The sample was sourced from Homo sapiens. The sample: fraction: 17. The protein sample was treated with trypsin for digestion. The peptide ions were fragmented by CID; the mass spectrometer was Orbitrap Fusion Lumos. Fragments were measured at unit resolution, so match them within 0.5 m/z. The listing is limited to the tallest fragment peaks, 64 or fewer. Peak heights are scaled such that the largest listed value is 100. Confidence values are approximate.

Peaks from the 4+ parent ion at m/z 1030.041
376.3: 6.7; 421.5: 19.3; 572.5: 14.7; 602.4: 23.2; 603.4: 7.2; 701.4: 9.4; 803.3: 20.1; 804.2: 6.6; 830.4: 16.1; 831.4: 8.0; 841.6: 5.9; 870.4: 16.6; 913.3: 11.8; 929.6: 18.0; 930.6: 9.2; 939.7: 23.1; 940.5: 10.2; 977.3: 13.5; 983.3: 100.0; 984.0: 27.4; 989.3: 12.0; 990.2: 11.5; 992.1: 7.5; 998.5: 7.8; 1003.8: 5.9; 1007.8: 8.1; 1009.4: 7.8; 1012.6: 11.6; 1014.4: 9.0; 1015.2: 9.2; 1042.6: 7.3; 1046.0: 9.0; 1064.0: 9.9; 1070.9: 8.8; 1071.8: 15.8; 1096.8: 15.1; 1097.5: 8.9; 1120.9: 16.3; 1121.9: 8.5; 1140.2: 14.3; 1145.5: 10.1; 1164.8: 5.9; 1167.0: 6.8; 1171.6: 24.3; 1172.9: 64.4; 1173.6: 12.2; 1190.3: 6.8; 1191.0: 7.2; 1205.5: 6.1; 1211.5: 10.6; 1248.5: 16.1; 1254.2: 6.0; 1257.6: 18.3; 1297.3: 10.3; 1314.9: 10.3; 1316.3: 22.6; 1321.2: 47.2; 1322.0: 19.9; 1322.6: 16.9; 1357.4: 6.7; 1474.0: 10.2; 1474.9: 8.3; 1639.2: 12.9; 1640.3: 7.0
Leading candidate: [TMT6plex]-EQDVEVLEPLK[TMT6plex]C[Carbamidomethyl]ELVSGESTGNC[Carbamidomethyl]EDRLPVK[TMT6plex], confident, 99%
Mods: a TMT 6/10/11-plex tag on the N-terminus, a TMT 6/10/11-plex tag on K11, carbamidomethylation on C12, carbamidomethylation on C23 and a TMT 6/10/11-plex tag on K30 | Formula: C167[13C]12H297N42[15N]3O60S2 | Calculated monoisotopic mass: 4116.1327 Da | Intensity explained: 50% | Taxon: Homo sapiens | Observed mass: 4116.135 Da
Peaks accounted for:
ion	m/z
y_1	376.3
y_5^2+	421.5
y_3	572.5
b_3	602.4
b_3 isotope	603.4
b_4	701.4
b_5	830.4
b_5 isotope	831.4
y_5	841.6
b_6	929.6
b_6 isotope	930.6
y_15^2+ or y_6-17	939.7
y_22^3+	983.3
y_16^2+	989.3
b_7	1042.6
y_17^2+	1046.0
y_24^3+	1064.0
y_25^3+	1096.8
b_15^2+	1120.9
b_8	1171.6
y_27^3+	1172.9
y_19^2+	1190.3
b_18^2+	1257.6
y_22^2+	1474.0
b_25^2+	1639.2